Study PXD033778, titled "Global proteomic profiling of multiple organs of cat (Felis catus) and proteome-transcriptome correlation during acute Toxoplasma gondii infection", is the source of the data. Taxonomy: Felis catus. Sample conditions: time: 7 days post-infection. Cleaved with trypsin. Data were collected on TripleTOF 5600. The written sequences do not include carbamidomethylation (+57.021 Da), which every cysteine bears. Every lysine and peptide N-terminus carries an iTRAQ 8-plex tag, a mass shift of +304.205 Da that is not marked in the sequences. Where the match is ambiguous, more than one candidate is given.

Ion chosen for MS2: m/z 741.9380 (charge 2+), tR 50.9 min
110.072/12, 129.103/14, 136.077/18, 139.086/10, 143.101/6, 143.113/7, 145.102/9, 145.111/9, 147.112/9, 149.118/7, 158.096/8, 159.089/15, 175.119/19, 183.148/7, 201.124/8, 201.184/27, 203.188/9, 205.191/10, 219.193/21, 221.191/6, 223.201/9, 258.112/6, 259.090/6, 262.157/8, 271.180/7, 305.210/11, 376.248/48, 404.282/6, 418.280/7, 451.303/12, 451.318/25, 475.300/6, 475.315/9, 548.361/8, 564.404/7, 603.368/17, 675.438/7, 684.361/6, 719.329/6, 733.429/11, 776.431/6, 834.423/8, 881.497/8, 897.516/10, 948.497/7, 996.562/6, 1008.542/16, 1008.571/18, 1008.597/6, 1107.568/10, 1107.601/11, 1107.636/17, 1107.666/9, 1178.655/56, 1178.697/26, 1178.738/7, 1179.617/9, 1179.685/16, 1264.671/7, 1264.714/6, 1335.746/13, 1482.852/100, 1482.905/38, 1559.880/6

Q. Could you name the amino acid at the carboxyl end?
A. Arginine [R].

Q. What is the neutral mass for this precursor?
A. Neutral mass = 2 × (m/z − 1.00728) = 1481.861 Da.

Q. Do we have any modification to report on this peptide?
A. No, none to report.

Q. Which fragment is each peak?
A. 175.119 y1 +R, 733.429 y6, 1008.571 y8 +QF, 1107.636 y9 +V, 376.248 b1 +A, 475.315 b2 +V, 603.368 b3 +Q, 897.516 b5 +FF, 996.562 b6 +V, 271.180 y2-NH3, 1107.601 b7-NH3, 1178.655 b8-NH3, 305.210 intact tag

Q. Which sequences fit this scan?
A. AVQFFVQALR, near certain

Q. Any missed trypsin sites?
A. Zero missed sites.